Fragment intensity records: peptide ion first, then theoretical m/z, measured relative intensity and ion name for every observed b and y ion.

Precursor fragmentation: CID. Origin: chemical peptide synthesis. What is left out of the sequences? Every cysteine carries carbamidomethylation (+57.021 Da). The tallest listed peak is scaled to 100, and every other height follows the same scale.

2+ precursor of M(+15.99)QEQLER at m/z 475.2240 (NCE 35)
175.119(26) [y1]
273.156(2) [y4²⁺]
276.101(32) [b2]
304.162(42) [y2]
401.706(8) [y6²⁺]
405.144(24) [b3]
417.246(46) [y3]
533.202(15) [b4]
545.304(60) [y4]
646.286(13) [b5]
674.347(100) [y5]
775.329(18) [b6]
802.405(10) [y6]

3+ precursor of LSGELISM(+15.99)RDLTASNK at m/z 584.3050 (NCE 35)
201.123(5) [b2]
258.145(1) [b3]
260.640(1) [y5²⁺]
261.156(1) [y2]
317.182(1) [y6²⁺]
348.188(1) [y3]
374.695(1) [y7²⁺]
387.187(4) [b4]
419.225(2) [y4]
452.746(3) [y8²⁺]
500.271(5) [b5]
502.266(2) [b9²⁺]
520.273(7) [y5]
526.264(3) [y9²⁺]
559.779(6) [b10²⁺]
569.780(29) [y10²⁺]
613.356(4) [b6]
616.321(3) [b11²⁺]
626.322(30) [y11²⁺]
633.357(2) [y6]
666.845(1) [b12²⁺]
682.864(26) [y12²⁺]
700.388(1) [b7]
702.364(1) [b13²⁺]
745.880(1) [b14²⁺]
747.385(6) [y13²⁺]
748.384(1) [y7]
775.896(100) [y14²⁺]
802.901(2) [b15²⁺]
819.412(52) [y15²⁺]
847.423(1) [b8]
904.485(1) [y8]
1003.524(1) [b9]
1051.520(1) [y9]
1118.551(1) [b10]
1138.552(1) [y10]
1231.635(1) [b11]

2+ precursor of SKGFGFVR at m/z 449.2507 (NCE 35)
175.119(3) [y1]
216.134(20) [b2]
239.126(1) [b5²⁺]
273.156(1) [b3]
274.187(2) [y2]
341.687(1) [y6²⁺]
362.195(1) [b7²⁺]
405.735(8) [y7²⁺]
420.224(4) [b4]
421.256(3) [y3]
477.246(1) [b5]
478.277(15) [y4]
624.314(1) [b6]
625.346(11) [y5]
682.367(100) [y6]
723.382(3) [b7]
810.462(1) [y7]

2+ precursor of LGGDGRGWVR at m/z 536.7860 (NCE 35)
171.113(1) [b2]
175.119(7) [y1]
228.134(1) [b3]
274.187(2) [y2]
307.156(1) [b7²⁺]
337.198(1) [y5²⁺]
343.161(1) [b4]
365.709(100) [y6²⁺]
400.183(1) [b5]
400.196(1) [b8²⁺]
423.222(3) [y7²⁺]
451.733(3) [y8²⁺]
460.267(2) [y3]
480.244(5) [y9²⁺]
517.288(10) [y4]
556.284(7) [b6]
613.305(1) [b7]
673.389(1) [y5]
730.411(1) [y6]
799.385(5) [b8]
845.438(2) [y7]
898.453(14) [b9]
959.481(1) [y9]

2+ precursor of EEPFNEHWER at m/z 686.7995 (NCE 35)
259.092(1) [b2]
304.162(1) [y2]
356.145(1) [b3]
378.675(1) [y5²⁺]
435.696(1) [y6²⁺]
442.183(1) [b7²⁺]
490.241(5) [y3]
503.214(1) [b4]
509.230(1) [y7²⁺]
535.222(1) [b8²⁺]
557.757(100) [y8²⁺]
617.257(1) [b5]
622.278(5) [y9²⁺]
627.300(6) [y4]
746.299(1) [b6]
756.342(3) [y5]
870.385(4) [y6]
883.358(2) [b7]
1017.454(1) [y7]
1069.437(1) [b8]
1114.506(6) [y8]
1198.480(1) [b9]
1243.549(1) [y9]

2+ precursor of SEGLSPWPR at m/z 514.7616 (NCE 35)
175.119(3) [y1]
217.082(26) [b2]
272.172(15) [y2]
274.103(21) [b3]
278.156(1) [y4²⁺]
321.672(1) [y5²⁺]
378.214(1) [y6²⁺]
387.187(37) [b4]
406.724(3) [y7²⁺]
458.251(4) [y3]
471.246(2) [y8²⁺]
474.219(28) [b5]
555.304(69) [y4]
571.272(1) [b6]
642.336(100) [y5]
755.420(7) [y6]
757.352(11) [b7]
812.441(79) [y7]
854.404(2) [b8]
941.484(1) [y8]

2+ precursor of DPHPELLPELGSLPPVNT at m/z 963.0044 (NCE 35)
333.177(1) [y3]
350.146(1) [b3]
430.230(3) [y4]
447.199(1) [b4]
527.282(94) [y5]
571.298(1) [b10²⁺]
576.241(1) [b5]
640.366(3) [y6]
643.325(1) [b12²⁺]
689.325(2) [b6]
699.867(1) [b13²⁺]
727.398(1) [y7]
748.393(2) [b14²⁺]
784.420(4) [y8]
796.920(1) [b15²⁺]
802.409(17) [b7]
846.454(7) [b16²⁺]
856.965(1) [y16²⁺]
897.504(4) [y9]
899.462(1) [b8]
903.475(11) [b17²⁺]
905.491(7) [y17²⁺]
1026.547(1) [y10]
1028.505(3) [b9]
1123.599(16) [y11]
1141.589(8) [b10]
1198.610(2) [b11]
1236.683(1) [y12]
1285.642(5) [b12]
1349.767(1) [y13]
1398.726(100) [b13]
1478.810(1) [y14]
1495.779(3) [b14]
1575.863(1) [y15]
1592.832(1) [b15]
1691.900(1) [b16]
1712.922(1) [y16]
1809.974(1) [y17]

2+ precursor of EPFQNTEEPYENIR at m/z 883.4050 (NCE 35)
288.203(1) [y2]
374.171(1) [b3]
402.246(7) [y3]
460.727(1) [y7²⁺]
502.230(1) [b4]
525.249(1) [y8²⁺]
531.289(7) [y4]
575.772(1) [y9²⁺]
616.273(1) [b5]
632.794(1) [y10²⁺]
694.352(3) [y5]
696.823(2) [y11²⁺]
717.320(1) [b6]
791.405(100) [y6]
818.884(2) [y13²⁺]
846.363(2) [b7]
920.447(37) [y7]
975.405(4) [b8]
1049.490(18) [y8]
1072.458(1) [b9]
1150.537(17) [y9]
1235.521(1) [b10]
1264.580(14) [y10]
1364.564(1) [b11]
1392.639(2) [y11]
1478.607(1) [b12]
1539.707(1) [y12]
1591.691(1) [b13]

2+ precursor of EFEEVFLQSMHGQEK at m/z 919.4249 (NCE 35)
276.155(2) [y2]
277.118(3) [b2]
404.214(2) [y3]
406.161(8) [b3]
461.235(31) [y4]
529.258(1) [y9²⁺]
535.203(10) [b4]
598.294(29) [y5]
602.793(8) [y10²⁺]
634.272(12) [b5]
652.327(13) [y11²⁺]
689.311(1) [b11²⁺]
716.848(10) [y12²⁺]
717.822(9) [b12²⁺]
729.335(20) [y6]
781.340(39) [b6]
781.369(39) [y13²⁺]
816.367(74) [y7]
846.372(8) [b14²⁺]
854.904(22) [y14²⁺]
894.424(16) [b7]
944.425(38) [y8]
1022.483(11) [b8]
1057.510(63) [y9]
1109.515(4) [b9]
1204.578(100) [y10]
1240.555(1) [b10]
1303.646(21) [y11]
1377.614(20) [b11]
1432.689(6) [y12]
1434.636(6) [b12]
1561.732(2) [y13]
1562.694(8) [b13]
1691.737(8) [b14]
1708.800(1) [y14]

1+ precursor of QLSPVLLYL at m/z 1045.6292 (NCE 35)
295.165(1) [y2]
329.182(1) [b3]
408.249(1) [y3]
426.235(1) [b4]
521.333(3) [y4]
525.303(7) [b5]
620.402(8) [y5]
638.387(22) [b6]
717.455(50) [y6]
751.471(62) [b7]
804.487(21) [y7]
914.535(100) [b8]
917.571(1) [y8]

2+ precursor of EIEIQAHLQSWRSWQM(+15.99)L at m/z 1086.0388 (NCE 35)
372.177(6) [b3]
407.196(5) [y3]
485.261(6) [b4]
555.263(5) [y8²⁺]
575.299(7) [b10²⁺]
593.275(6) [y4]
613.319(8) [b5]
619.293(9) [y9²⁺]
668.338(8) [b11²⁺]
680.307(11) [y5]
684.356(17) [b6]
744.364(19) [y11²⁺]
746.389(5) [b12²⁺]
821.415(30) [b7]
836.408(42) [y6]
843.912(17) [y13²⁺]
900.454(63) [y14²⁺]
934.499(61) [b8]
946.974(100) [b15²⁺]
964.975(30) [y15²⁺]
1020.491(93) [b16²⁺]
1021.517(50) [y16²⁺]
1022.488(61) [y7]
1062.558(47) [b9]
1109.520(57) [y8]
1149.590(11) [b10]
1237.578(72) [y9]
1335.669(16) [b11]
1350.662(52) [y10]
1487.721(56) [y11]
1491.770(25) [b12]
1558.758(30) [y12]
1578.802(7) [b13]
1686.817(13) [y13]
1764.882(17) [b14]
1799.901(1) [y14]
1892.940(3) [b15]
1928.944(4) [y15]

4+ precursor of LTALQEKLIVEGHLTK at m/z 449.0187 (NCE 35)
147.113(1) [y1]
215.139(6) [b2]
248.160(1) [y2]
249.655(1) [y4²⁺]
261.817(1) [y7³⁺]
278.166(3) [y5²⁺]
286.176(1) [b3]
299.512(1) [y8³⁺]
337.206(1) [y9³⁺]
342.687(1) [y6²⁺]
361.245(1) [y3]
392.222(4) [y7²⁺]
392.732(4) [b7²⁺]
399.260(1) [b4]
448.764(1) [y8²⁺]
449.274(1) [b8²⁺]
465.605(2) [y12³⁺]
478.277(1) [b13³⁺]
498.303(1) [y4]
503.300(9) [y13³⁺]
505.306(2) [y9²⁺]
505.816(2) [b9²⁺]
515.971(1) [b14³⁺]
526.979(100) [y14³⁺]
527.319(100) [b5]
549.654(1) [b15³⁺]
555.325(3) [y5]
555.350(3) [b10²⁺]
569.353(1) [y10²⁺]
619.871(1) [b11²⁺]
633.874(1) [y11²⁺]
648.382(1) [b12²⁺]
656.361(1) [b6]
684.367(3) [y6]
697.904(6) [y12²⁺]
754.446(2) [y13²⁺]
773.454(1) [b14²⁺]
783.436(2) [y7]
784.456(1) [b7]
840.488(1) [y15²⁺]
896.520(1) [y8]
897.540(1) [b8]
1009.604(1) [y9]
1010.624(1) [b9]